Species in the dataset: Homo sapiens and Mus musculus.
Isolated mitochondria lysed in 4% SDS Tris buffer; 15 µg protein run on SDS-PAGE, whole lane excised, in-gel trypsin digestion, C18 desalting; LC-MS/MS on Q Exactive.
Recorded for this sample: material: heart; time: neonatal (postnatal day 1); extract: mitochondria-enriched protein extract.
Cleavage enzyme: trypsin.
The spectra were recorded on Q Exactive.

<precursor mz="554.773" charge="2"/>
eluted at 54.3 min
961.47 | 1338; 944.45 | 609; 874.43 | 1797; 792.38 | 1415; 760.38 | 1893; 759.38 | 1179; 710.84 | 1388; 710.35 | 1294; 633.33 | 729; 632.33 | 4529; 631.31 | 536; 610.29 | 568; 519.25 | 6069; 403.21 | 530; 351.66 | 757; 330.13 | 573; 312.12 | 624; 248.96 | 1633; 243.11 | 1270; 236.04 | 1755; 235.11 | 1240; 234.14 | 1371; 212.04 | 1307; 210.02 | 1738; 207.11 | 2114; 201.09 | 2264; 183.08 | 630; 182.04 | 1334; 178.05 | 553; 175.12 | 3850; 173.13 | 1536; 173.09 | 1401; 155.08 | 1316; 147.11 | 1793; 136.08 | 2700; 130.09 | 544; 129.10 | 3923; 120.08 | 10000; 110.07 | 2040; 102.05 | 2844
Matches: {"FSNQITNER": "99%"}
Modifications: none
Formula: C46H73N15O17
Bonds covered: 6 of 8
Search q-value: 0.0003
Source protein: Nebulin-related-anchoring protein (NRAP, Q86VF7)
Residues: 1227-1235
Organism: Homo sapiens
Neutral mass: 1107.531 Da
Annotated peaks:
| m/z | ion |
|---|---|
| 175.12 | y1 |
| 519.25 | y4 |
| 632.33 | y5 |
| 760.38 | y6 |
| 874.43 | y7 |
| 961.47 | y8 |
| 235.11 | b2 |
| 944.45 | y8-17 |
| 207.11 | a2 |
| 243.11 | int. NQ |
| 102.05 | imm E |
| 120.08 | imm F |